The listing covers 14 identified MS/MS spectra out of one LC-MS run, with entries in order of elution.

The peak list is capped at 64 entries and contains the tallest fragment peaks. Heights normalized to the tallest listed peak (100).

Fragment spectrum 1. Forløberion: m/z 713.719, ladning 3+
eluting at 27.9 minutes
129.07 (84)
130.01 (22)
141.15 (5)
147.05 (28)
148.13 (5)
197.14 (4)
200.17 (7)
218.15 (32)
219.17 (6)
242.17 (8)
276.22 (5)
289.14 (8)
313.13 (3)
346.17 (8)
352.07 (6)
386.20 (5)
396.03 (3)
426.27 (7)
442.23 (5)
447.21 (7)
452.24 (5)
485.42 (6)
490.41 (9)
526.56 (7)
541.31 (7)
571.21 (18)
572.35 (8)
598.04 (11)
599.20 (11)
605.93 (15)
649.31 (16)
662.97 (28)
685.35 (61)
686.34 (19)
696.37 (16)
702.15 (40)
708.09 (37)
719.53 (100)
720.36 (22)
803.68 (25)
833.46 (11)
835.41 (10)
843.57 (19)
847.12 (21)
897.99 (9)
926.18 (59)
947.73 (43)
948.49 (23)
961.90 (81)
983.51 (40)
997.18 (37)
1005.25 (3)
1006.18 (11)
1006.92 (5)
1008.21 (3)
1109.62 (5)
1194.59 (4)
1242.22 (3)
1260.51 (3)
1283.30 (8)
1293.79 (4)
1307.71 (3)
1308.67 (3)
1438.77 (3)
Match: LWRDGRGAGQNIIPASTGAAK, probability 0.99
Share of listed intensity explained: 64%
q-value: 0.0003
Ions assigned: {"y_1-H2O": 129.07, "y_1": 147.05, "y_2-H2O": 200.17, "y_2": 218.15, "y_3": 289.14, "y_4": 346.17, "y_5": 447.21, "b_9++": 485.42, "b_4": 571.21, "b_4 13C": 572.35, "b_12++": 662.97, "y_8-NH3": 685.35, "y_8-NH3 13C": 686.34, "y_8": 702.15, "p-H2O+++": 708.09, "b_13++": 719.53, "b_15++": 803.68, "y_18-H2O++": 833.46, "b_16++": 847.12, "b_18++": 926.18, "b_19++": 961.90, "b_20++": 997.18, "b_11-NH3": 1194.59}

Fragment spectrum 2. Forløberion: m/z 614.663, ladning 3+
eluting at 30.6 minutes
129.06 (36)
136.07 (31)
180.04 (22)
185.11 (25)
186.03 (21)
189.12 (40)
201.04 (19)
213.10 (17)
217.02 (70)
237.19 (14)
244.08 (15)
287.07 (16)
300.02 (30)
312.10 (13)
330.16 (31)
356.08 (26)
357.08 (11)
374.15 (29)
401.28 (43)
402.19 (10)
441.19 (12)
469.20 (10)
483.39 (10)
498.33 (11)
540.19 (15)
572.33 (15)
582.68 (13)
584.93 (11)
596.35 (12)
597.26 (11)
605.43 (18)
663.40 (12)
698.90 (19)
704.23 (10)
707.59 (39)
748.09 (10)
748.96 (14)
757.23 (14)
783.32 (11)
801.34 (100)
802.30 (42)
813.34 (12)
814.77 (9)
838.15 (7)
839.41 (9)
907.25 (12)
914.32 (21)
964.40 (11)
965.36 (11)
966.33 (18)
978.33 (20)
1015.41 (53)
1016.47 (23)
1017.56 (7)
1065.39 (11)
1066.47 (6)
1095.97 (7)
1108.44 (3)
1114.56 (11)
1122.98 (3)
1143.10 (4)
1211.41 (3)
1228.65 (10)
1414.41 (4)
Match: SELVANNVTLPSGEQRK, probability 0.99
Share of listed intensity explained: 50%
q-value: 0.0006
Ions assigned: {"y_1-H2O": 129.06, "a_2": 189.12, "b_2": 217.02, "b_3-H2O": 312.10, "b_3": 330.16, "y_7++": 401.28, "b_6-H2O": 596.35, "y_6": 704.23, "y_13++": 707.59, "y_14++": 757.23, "y_7-H2O": 783.32, "y_7": 801.34, "y_7 13C": 802.30, "y_15++": 813.34, "b_16-H2O++": 839.41, "y_8": 914.32, "y_9": 1015.41, "y_9 13C": 1016.47, "y_10": 1114.56, "y_11": 1228.65}

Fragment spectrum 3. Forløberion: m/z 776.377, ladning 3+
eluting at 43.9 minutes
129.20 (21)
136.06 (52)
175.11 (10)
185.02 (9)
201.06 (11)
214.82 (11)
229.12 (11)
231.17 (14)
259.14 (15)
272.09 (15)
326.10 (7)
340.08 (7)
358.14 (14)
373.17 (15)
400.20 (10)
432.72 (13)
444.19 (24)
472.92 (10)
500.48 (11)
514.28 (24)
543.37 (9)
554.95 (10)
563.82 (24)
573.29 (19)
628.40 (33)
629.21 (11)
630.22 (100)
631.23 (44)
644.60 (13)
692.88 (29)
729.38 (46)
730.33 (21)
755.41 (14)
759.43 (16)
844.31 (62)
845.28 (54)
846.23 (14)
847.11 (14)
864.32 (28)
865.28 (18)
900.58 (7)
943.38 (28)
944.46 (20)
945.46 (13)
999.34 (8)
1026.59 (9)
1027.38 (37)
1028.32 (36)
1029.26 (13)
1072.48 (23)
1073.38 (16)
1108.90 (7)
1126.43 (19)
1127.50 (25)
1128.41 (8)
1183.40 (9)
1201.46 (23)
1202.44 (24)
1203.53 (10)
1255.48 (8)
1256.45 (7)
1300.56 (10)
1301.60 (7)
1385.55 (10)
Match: KHPDADSLYVEEVDVGEATPR, probability 0.99
Share of listed intensity explained: 62%
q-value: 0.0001
Ions assigned: {"immonium Y": 136.06, "y_1": 175.11, "y_2": 272.09, "y_3": 373.17, "b_8++": 432.72, "y_4": 444.19, "b_9++": 514.28, "b_10++": 563.82, "y_5": 573.29, "b_11++": 628.40, "y_6": 630.22, "y_6 13C": 631.23, "b_12++": 692.88, "y_7": 729.38, "y_7 13C": 730.33, "y_8": 844.31, "b_8": 864.32, "b_8 13C": 865.28, "y_9": 943.38, "y_9 13C": 944.46, "a_9": 999.34, "b_9": 1027.38, "y_10": 1072.48, "y_10 13C": 1073.38, "b_10": 1126.43, "y_11": 1201.46, "b_11": 1255.48, "b_11 13C": 1256.45, "y_12": 1300.56, "y_12 13C": 1301.60}

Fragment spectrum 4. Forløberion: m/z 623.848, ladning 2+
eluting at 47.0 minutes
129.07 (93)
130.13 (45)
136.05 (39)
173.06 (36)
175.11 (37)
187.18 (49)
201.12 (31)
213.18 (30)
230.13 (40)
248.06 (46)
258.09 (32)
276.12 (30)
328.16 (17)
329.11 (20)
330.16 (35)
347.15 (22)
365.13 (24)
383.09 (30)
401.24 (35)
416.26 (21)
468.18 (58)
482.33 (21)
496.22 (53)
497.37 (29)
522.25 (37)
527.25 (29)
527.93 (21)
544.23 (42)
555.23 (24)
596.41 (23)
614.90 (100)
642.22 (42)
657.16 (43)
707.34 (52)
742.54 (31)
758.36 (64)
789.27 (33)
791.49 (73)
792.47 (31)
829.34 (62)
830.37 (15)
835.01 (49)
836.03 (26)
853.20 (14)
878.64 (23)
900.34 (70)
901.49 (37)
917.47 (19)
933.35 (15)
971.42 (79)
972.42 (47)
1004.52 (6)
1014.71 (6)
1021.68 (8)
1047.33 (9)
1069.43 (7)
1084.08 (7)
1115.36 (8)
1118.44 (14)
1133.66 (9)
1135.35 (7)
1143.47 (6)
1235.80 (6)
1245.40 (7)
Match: QFAAATIQAIGR, probability 0.99
Share of listed intensity explained: 40%
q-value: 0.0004
Ions assigned: {"y_1": 175.11, "a_2": 248.06, "b_2-H2O": 258.09, "b_2": 276.12, "y_3-NH3": 328.16, "b_3-H2O or y_6++": 329.11, "b_3": 347.15, "y_4": 416.26, "y_5-NH3": 527.25, "y_5": 544.23, "p-H2O++": 614.90, "y_6": 657.16, "y_7": 758.36, "y_8": 829.34, "y_8 13C": 830.37, "y_9": 900.34, "y_9 13C": 901.49, "y_10": 971.42, "y_10 13C": 972.42, "y_11": 1118.44}

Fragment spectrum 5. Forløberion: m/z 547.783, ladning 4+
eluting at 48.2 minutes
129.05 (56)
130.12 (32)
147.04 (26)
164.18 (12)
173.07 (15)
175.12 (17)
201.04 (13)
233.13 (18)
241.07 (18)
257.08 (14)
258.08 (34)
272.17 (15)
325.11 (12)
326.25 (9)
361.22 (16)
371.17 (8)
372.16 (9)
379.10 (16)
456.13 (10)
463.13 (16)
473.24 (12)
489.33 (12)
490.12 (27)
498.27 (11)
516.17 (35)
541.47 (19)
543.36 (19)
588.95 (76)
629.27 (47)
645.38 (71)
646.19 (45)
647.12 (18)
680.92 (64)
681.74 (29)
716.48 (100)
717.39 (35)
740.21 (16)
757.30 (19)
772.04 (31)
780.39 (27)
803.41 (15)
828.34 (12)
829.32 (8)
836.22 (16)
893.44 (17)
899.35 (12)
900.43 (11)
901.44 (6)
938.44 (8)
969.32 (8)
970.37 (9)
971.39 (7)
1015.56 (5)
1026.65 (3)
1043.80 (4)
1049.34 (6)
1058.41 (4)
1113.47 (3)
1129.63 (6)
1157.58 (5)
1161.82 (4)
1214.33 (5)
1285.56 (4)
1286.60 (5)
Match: KEEELQAALARVEEESTQK, probability 0.99
Share of listed intensity explained: 58%
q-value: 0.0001
From protein: Myosin-9 (myh9.S, A0A1L8GGP5)
Residues: 1081-1099
Ions assigned: {"y_1-H2O": 129.05, "y_1": 147.04, "b_2-NH3": 241.07, "y_2-H2O": 257.08, "b_2": 258.08, "y_6++": 361.22, "b_6++": 379.10, "y_4": 463.13, "b_13+++": 490.12, "b_4": 516.17, "p-H2O++++": 543.36, "y_10++": 588.95, "b_5": 629.27, "y_11++": 645.38, "y_12++": 680.92, "y_13++": 716.48, "b_6-NH3": 740.21, "b_6": 757.30, "y_14++": 780.39, "b_7": 828.34, "b_7 13C": 829.32, "b_8": 899.35}

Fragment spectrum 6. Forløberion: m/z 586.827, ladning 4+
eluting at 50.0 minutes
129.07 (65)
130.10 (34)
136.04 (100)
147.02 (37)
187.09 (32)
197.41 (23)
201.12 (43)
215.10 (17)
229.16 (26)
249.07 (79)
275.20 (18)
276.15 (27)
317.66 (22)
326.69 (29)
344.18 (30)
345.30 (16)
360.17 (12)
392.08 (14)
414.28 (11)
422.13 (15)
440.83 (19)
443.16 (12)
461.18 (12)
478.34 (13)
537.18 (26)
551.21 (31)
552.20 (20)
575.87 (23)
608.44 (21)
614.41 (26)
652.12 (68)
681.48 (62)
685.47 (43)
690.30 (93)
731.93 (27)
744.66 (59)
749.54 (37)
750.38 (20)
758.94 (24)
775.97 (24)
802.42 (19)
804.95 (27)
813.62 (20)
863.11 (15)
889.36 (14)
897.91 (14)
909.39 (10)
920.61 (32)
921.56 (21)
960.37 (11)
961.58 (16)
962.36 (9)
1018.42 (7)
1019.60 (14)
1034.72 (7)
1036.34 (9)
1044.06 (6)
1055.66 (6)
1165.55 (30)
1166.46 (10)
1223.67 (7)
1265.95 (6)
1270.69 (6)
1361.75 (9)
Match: LYDIDVQKVNTLIRPDGEKK, probability 0.99
Share of listed intensity explained: 47%
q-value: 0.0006
Ions assigned: {"y_1-H2O": 129.07, "immonium Y": 136.04, "y_1": 147.02, "a_2": 249.07, "y_2": 275.20, "b_3": 392.08, "y_4": 461.18, "y_15+++": 575.87, "y_16+++": 614.41, "y_17+++": 652.12, "y_12++": 685.47, "y_18+++": 690.30, "y_19+++": 744.66, "y_13++": 749.54, "y_14++": 813.62, "y_15++": 863.11, "y_16++": 920.61, "y_18++": 1034.72, "y_9": 1055.66, "y_11": 1270.69}

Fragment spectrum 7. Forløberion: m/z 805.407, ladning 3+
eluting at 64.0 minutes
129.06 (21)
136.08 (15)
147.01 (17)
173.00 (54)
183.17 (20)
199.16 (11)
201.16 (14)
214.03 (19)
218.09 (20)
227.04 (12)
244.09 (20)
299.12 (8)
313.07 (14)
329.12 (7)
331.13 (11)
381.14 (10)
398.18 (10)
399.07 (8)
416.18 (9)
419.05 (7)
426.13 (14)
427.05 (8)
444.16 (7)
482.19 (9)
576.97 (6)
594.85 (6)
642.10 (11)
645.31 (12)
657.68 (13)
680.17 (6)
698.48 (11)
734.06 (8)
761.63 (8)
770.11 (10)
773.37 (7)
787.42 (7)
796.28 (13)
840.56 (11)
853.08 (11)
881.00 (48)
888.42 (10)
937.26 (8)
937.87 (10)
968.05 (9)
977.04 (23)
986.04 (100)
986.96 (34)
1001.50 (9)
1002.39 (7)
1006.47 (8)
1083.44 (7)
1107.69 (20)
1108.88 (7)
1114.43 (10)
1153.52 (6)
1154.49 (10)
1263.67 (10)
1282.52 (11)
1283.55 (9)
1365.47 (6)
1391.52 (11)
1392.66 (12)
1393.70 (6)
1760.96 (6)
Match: SLDGAPIGGTTDQSLLKDYTYAK, probability 0.99
Share of listed intensity explained: 59%
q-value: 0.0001
Ions assigned: {"y_1-H2O": 129.06, "immonium Y": 136.08, "y_1": 147.01, "a_2": 173.00, "b_2-H2O": 183.17, "b_2": 201.16, "y_2": 218.09, "y_3": 381.14, "a_5": 416.18, "b_5-H2O": 426.13, "b_5": 444.16, "y_4": 482.19, "y_5": 645.31, "y_18+++": 657.68, "b_15-H2O++": 698.48, "y_13++": 773.37, "y_16++": 881.00, "y_7": 888.42, "y_17++": 937.87, "y_18-H2O++": 977.04, "y_18++": 986.04, "y_8": 1001.50, "y_8 13C": 1002.39, "y_21++": 1107.69, "y_9": 1114.43, "b_14-H2O": 1282.52, "b_14-H2O 13C": 1283.55, "y_16": 1760.96}

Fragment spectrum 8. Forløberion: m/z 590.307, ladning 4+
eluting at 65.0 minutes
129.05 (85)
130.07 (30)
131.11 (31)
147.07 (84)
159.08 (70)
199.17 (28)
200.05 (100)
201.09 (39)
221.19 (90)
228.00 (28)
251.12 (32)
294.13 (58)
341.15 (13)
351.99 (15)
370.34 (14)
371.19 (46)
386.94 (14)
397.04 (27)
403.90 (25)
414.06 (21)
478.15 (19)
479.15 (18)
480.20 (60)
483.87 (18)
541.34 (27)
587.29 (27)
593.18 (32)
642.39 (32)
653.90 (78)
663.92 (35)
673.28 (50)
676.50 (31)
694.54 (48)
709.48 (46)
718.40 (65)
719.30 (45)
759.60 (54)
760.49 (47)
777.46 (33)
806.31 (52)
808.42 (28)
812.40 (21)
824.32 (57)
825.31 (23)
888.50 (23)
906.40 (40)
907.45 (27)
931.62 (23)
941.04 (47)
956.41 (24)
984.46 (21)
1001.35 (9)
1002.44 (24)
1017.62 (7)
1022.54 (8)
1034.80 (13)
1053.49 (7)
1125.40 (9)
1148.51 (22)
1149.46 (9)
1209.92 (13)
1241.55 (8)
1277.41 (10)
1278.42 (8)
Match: NIIHGSDSVESANKEIALWFK, probability 0.99
Share of listed intensity explained: 52%
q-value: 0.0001
Ions assigned: {"y_1-H2O": 129.05, "y_1": 147.07, "immonium W": 159.08, "a_2": 200.05, "b_2": 228.00, "y_2": 294.13, "b_3": 341.15, "b_4": 478.15, "y_3": 480.20, "y_14+++": 541.34, "y_4": 593.18, "y_11++": 653.90, "y_18+++": 673.28, "y_12++": 718.40, "y_6": 777.46, "b_8-H2O": 806.31, "b_8": 824.32, "b_8 13C": 825.31, "y_7-H2O": 888.50, "y_7": 906.40, "y_7 13C": 907.45, "y_17++": 941.04, "y_8-NH3": 1017.62, "y_9": 1148.51, "y_9 13C": 1149.46}

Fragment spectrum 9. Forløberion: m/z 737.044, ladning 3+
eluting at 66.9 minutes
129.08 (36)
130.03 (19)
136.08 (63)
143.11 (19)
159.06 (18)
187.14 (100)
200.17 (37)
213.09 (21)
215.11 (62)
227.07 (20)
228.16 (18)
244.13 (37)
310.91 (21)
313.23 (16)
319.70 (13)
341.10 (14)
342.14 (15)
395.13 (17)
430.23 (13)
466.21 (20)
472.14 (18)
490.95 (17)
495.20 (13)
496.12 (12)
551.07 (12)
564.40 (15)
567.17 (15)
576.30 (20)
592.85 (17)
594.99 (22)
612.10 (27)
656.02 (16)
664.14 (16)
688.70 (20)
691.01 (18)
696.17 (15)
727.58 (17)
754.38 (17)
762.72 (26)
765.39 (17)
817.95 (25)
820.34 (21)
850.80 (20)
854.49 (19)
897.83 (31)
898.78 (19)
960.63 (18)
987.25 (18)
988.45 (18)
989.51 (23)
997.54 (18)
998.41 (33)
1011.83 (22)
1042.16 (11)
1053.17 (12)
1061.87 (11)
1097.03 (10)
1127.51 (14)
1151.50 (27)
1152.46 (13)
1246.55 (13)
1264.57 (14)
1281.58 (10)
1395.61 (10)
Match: TLAESALQMLYTSKEAGGNPK, probability 0.99
Share of listed intensity explained: 44%
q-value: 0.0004
Ions assigned: {"y_1-H2O": 129.08, "immonium Y": 136.08, "a_2": 187.14, "b_2": 215.11, "y_2-NH3": 227.07, "y_2": 244.13, "y_3-NH3": 341.10, "y_13+++": 466.21, "y_5": 472.14, "y_10++": 495.20, "y_11++": 576.30, "y_14++": 762.72, "y_16++": 854.49, "y_17++ or b_17++": 897.83, "y_10": 988.45, "y_19++": 998.41, "y_11": 1151.50, "y_11 13C": 1152.46, "y_12": 1264.57, "y_13": 1395.61}

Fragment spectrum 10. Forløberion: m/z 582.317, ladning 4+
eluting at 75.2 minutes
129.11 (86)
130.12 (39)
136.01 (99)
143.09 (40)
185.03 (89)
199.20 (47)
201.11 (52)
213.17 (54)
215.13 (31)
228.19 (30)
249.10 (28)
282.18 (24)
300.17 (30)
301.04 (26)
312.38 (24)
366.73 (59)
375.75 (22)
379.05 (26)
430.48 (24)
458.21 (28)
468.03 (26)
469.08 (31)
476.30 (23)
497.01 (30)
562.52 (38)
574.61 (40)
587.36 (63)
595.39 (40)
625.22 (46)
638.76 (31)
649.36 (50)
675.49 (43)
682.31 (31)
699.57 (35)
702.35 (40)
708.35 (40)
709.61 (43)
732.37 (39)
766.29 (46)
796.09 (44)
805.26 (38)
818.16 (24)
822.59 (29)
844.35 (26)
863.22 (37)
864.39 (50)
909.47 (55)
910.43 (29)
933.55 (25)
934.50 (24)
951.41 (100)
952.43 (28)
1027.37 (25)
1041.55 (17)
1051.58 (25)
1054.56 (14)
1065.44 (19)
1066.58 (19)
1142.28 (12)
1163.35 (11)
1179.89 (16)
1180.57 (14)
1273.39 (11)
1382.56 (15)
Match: IYGYPVGIIGNNGVLFSESAKK, probability 0.90
Share of listed intensity explained: 26%
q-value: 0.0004
Ions assigned: {"y_1-H2O": 129.11, "immonium Y": 136.01, "a_2 or b_4++": 249.10, "b_7++": 375.75, "y_5": 562.52, "b_11++": 574.61, "y_6": 649.36, "b_14++": 709.61, "y_14++": 732.37, "b_15++": 766.29, "y_8": 909.47, "y_8 13C": 910.43, "y_10": 1065.44}

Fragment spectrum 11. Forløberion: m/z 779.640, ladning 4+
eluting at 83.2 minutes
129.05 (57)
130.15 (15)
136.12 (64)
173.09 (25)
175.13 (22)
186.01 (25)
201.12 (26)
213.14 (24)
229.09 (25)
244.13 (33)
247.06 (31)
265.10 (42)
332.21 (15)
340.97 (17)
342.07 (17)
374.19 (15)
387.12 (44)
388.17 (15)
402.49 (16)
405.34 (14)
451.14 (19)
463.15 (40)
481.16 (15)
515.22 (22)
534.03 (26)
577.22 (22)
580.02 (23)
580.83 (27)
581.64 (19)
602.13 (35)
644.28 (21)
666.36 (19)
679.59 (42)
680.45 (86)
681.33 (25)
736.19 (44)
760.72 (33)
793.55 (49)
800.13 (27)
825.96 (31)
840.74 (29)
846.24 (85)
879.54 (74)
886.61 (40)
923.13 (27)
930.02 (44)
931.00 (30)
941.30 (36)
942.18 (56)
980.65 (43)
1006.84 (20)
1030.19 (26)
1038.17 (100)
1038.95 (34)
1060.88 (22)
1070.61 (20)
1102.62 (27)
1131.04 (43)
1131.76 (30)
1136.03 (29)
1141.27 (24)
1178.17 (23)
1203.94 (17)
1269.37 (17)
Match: EYGMVYLGKDTSGENIAESLVAEGLASRR, probability 0.99
Share of listed intensity explained: 45%
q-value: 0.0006
Ions assigned: {"immonium Y": 136.12, "y_1": 175.13, "a_2": 265.10, "b_3-H2O": 332.21, "b_4-H2O": 463.15, "b_4": 481.16, "y_11++ or b_5": 580.02, "y_5": 602.13, "y_12++": 644.28, "y_14++": 736.19, "y_15++": 793.55, "y_24+++": 846.24, "b_16++": 879.54, "y_17++": 886.61, "y_26+++": 923.13, "y_18++": 930.02, "y_27+++": 942.18, "y_19++": 980.65, "y_20++": 1038.17, "b_20-H2O++": 1070.61, "y_22++": 1131.04, "y_23-H2O++": 1178.17}

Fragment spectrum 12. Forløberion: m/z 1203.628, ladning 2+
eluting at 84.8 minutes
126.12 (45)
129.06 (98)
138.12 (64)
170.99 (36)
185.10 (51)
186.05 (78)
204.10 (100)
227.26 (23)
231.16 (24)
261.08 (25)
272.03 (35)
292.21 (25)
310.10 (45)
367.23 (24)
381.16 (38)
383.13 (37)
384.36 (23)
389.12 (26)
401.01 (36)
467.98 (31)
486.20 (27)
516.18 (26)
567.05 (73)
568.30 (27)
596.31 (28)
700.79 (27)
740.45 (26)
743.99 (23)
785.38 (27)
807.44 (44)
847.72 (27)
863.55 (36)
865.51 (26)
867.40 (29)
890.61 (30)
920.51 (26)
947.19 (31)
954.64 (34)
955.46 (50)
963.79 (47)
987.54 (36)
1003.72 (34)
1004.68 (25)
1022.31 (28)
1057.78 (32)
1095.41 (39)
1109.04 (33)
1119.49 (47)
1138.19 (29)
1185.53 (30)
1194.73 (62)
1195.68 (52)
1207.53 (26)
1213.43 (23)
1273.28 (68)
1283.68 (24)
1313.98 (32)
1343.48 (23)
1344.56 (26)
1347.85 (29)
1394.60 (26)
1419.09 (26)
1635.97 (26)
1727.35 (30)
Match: AVTELGAELSNEERNLLSVAYK, probability 0.99
Share of listed intensity explained: 28%
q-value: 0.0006
Ions assigned: {"y_1-H2O": 129.06, "b_2": 170.99, "b_3": 272.03, "y_2": 310.10, "y_3": 381.16, "b_4-H2O": 383.13, "b_4": 401.01, "a_5": 486.20, "y_5": 567.05, "b_15++": 807.44, "b_17++": 920.51, "y_17++": 947.19, "y_18++": 1003.72, "p-H2O++": 1194.73, "b_13": 1343.48}

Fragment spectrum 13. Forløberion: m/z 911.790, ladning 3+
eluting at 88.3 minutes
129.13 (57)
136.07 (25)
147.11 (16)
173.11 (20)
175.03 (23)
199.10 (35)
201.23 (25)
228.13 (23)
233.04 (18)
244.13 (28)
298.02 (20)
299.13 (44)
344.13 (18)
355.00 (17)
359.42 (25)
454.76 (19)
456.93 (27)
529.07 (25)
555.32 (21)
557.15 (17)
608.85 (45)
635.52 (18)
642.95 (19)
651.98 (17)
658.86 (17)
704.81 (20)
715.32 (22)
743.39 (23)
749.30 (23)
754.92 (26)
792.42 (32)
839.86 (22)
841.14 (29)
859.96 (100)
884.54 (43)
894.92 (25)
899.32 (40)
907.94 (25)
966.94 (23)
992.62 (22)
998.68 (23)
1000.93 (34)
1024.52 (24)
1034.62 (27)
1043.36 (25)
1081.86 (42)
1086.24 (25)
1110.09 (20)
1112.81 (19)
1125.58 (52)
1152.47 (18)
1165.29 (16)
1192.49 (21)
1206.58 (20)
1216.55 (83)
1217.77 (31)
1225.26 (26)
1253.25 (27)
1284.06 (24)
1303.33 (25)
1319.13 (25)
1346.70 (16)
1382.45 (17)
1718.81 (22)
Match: INAWNSDTLPIYEPGLKEVVESCR, probability 0.90
Share of listed intensity explained: 25%
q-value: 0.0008
Ions assigned: {"immonium Y": 136.07, "y_1": 175.03, "b_2": 228.13, "b_3": 299.13, "y_11++": 608.85, "y_13++": 754.92, "y_15++": 859.96, "y_17++": 966.94, "y_18++": 1024.52, "y_11": 1216.55, "y_15": 1718.81}

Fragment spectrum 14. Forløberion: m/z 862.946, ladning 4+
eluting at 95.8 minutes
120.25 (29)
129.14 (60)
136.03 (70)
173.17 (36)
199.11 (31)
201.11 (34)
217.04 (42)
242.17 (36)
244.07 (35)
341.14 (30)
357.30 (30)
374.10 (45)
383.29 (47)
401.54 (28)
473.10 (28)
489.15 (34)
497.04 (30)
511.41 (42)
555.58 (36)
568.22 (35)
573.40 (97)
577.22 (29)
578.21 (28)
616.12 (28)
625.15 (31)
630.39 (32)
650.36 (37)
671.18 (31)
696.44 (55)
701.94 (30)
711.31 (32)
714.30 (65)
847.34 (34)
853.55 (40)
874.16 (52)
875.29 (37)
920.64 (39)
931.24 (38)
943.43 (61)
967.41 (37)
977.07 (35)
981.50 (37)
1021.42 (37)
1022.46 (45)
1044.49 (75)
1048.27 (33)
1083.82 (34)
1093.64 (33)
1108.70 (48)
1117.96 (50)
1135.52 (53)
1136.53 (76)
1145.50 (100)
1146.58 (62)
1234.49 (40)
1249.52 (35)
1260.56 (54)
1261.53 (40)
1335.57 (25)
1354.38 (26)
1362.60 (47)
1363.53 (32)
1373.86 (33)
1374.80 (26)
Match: LIRPGSSYFNLNPFEVLQIDPEATDEEVKK, probability 0.90
Share of listed intensity explained: 37%
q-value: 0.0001
Ions assigned: {"immonium F": 120.25, "immonium Y": 136.03, "a_2": 199.11, "y_3": 374.10, "b_3": 383.29, "b_9++": 511.41, "b_10++": 568.22, "y_18+++": 696.44, "b_7": 711.31, "b_9": 1021.42, "y_18++": 1044.49, "y_9": 1048.27, "b_10": 1135.52, "y_10": 1145.50, "y_10 13C": 1146.58, "y_11": 1260.56, "y_11 13C": 1261.53, "b_12": 1362.60, "b_12 13C": 1363.53, "y_12": 1373.86, "y_12 13C": 1374.80}

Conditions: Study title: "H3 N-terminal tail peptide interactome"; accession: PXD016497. The sample was taken from Xenopus laevis. Experimental condition: material: egg extract; extract: biotinylated H3.3 N-terminal tail peptide pull-down, streptavidin beads. Enzymatic digestion was performed using trypsin. How were the spectra acquired? On Orbitrap Fusion, using HCD. Fragment m/z values are accurate only to about 0.5.